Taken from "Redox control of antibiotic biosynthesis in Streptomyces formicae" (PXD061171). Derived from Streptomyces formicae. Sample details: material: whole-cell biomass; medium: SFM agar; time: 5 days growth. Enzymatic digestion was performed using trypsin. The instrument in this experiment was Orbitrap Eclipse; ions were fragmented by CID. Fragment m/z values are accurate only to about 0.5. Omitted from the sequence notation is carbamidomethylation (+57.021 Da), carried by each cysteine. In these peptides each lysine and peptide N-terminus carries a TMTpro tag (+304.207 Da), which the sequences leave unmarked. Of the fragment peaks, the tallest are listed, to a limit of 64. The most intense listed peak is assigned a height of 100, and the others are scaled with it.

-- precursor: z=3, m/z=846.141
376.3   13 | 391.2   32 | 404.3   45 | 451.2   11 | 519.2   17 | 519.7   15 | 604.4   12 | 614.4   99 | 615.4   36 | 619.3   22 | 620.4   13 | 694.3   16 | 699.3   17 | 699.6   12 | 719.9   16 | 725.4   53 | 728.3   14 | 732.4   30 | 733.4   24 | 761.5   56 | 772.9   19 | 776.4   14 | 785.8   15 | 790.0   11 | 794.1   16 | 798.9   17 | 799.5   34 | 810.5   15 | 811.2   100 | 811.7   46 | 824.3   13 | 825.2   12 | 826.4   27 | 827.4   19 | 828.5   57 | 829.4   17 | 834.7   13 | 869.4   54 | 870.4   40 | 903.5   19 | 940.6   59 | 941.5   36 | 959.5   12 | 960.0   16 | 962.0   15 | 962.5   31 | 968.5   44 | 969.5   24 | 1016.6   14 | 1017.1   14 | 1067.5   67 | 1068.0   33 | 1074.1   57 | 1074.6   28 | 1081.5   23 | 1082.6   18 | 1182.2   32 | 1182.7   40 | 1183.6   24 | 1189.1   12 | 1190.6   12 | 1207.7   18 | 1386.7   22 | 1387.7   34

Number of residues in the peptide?
20 amino acid residues.

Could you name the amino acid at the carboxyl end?
R (arginine).

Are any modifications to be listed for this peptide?
None.

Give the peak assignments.
376.3 is a1 | 391.2 is y3 | 404.3 is b1 | 614.4 is b3 | 615.4 is b3+i | 619.3 is y5 | 728.3 is b11^2 | 732.4 is y6 | 790.0 is y14-H2O^2 | 798.9 is y14^2 | 834.7 is b13^2 | 869.4 is y7 | 940.6 is b6 | 941.5 is b6+i | 960.0 is b15^2 | 962.5 is y17^2 | 968.5 is y8 | 969.5 is y8+i | 1016.6 is b16^2 | 1067.5 is y19^2 | 1074.1 is b17^2 | 1081.5 is y9 | 1082.6 is y9+i | 1182.7 is y10 | 1183.6 is y10+i | 1190.6 is b9-NH3 | 1207.7 is b9 | 1386.7 is y12

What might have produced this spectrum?
- VPIPDNPLGFTLVHLLDTDR (0.99)

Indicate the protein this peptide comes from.
Metallo-beta-lactamase domain-containing protein (KY5_2392, A0A291Q6K2), residues 22 to 41.

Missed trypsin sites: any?
No, none.

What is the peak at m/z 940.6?
For m/z 940.6, the assignment is b6: the first 6 residues (VPIPDN), charge 1+.